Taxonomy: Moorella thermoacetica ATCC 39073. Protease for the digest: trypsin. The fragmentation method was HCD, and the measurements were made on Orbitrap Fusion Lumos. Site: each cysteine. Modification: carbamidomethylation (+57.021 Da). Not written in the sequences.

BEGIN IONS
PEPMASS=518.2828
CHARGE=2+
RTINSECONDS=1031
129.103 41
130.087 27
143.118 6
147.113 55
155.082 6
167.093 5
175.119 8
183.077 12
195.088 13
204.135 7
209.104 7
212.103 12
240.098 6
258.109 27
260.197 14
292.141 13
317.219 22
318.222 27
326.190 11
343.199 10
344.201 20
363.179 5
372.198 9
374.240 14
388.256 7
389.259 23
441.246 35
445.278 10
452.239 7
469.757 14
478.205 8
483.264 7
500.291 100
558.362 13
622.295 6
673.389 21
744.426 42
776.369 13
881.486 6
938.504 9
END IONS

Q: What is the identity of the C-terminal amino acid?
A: Lysine, K.

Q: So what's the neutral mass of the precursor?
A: A neutral mass of 1034.551 Da follows from (m/z − 1.00728) × 2.

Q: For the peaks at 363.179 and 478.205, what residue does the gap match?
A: That is a gap of 115.026, so it matches aspartate (D) (residue mass 115.027).

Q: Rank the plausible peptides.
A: PGHADLAGGLK (prob. 99%)

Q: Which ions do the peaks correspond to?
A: y1 at 147.11, y8 at 744.43, y1-H2O at 129.10, y9++ at 441.25, y1-NH3 at 130.09, y3 at 317.22, y7 at 673.39, y4 at 374.24, y10++ at 469.76, y2 at 260.20, int. GH at 195.09, y6 at 558.36, b9 at 776.37, b3 at 292.14, y5 at 445.28, y10 at 938.50, b5 at 478.21, int. HA at 209.10, y9 at 881.49, b2 at 155.08, b4 at 363.18, int. GH-CO at 167.09